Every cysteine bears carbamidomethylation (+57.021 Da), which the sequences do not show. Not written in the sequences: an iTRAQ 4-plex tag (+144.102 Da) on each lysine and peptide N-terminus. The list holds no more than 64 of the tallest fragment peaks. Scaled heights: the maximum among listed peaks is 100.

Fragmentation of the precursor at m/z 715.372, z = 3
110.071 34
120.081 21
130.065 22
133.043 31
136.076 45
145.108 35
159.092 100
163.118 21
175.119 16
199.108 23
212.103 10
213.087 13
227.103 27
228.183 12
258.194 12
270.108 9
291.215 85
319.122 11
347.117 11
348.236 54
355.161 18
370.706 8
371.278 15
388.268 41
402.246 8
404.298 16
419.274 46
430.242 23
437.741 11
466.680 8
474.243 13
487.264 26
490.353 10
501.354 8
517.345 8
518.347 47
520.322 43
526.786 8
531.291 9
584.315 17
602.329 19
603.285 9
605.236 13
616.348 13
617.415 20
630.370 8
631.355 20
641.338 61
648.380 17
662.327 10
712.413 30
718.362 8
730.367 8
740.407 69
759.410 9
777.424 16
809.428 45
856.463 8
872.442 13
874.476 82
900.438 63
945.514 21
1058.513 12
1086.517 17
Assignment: VGEGPGVCWLAPEQTAGK (near certain)
PTMs: only the fixed ones; Chemical formula: C89[13C]6H150N24[15N]2O28S; Calculated mass: 2143.0976 Da; Backbone bonds with an ion: 15 of 17; Protein match: Aminopeptidase B (Rnpep, Q8VCT3); Position in protein: 144-161; Organism: Mus musculus; Measured neutral mass: 2143.094 Da
Peak assignments: immonium C(cam) = 133.043, whole tag = 145.108, immonium W = 159.092, int PE-CO = 199.108, int GPG = 212.103, int PE = 227.103, y1 = 291.215, int CW-CO = 319.122, int CW = 347.117, y2 = 348.236, int PEQ = 355.161, a3 = 402.246, y3 = 419.274, b3 = 430.242, y7++ = 437.741, b4 = 487.264, y4 = 520.322, b5 = 584.315, y5-H2O = 630.370, y5-NH3 = 631.355, b6 = 641.338, y5 = 648.380, a7 = 712.413, b7 = 740.407, y6-H2O = 759.410, y6 = 777.424, y7-H2O = 856.463, a8 = 872.442, y7 = 874.476, b8 = 900.438, y8 = 945.514, b9 = 1086.517

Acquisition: Derived from Mus musculus. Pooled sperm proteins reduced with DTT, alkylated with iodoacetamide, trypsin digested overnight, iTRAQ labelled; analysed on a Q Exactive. Conditions of this sample: material: sperm; itraq mix: Cmtm4 knockout and wild type. Cleavage enzyme: trypsin. Tandem mass spectra were obtained on Q Exactive.